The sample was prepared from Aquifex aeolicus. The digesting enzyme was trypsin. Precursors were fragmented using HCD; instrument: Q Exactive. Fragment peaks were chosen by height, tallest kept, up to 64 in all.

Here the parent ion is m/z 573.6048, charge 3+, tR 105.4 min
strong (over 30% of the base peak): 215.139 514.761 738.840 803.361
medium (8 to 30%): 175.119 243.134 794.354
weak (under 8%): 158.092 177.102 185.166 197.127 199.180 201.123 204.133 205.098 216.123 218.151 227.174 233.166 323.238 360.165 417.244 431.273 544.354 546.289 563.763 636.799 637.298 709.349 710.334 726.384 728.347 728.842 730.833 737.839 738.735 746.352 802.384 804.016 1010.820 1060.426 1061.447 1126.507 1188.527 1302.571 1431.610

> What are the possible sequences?
- IEGFEDYRYELER [almost certain, 99%]

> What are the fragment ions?
- y1-NH3, 158.092
- y1, 175.119
- GF-CO internal, 177.102
- GF internal, 205.098
- a2, 215.139
- b2, 243.134
- y3, 417.244
- y7(2+), 514.761
- y4, 546.289
- y8-NH3(2+), 563.763
- y9(2+), 636.799
- y9(2+) isotope, 637.298
- y5, 709.349
- y10(2+), 710.334
- y11(2+), 738.840
- y12-H2O(2+), 794.354
- y12(2+), 803.361
- y8-NH3, 1126.507
- b10, 1302.571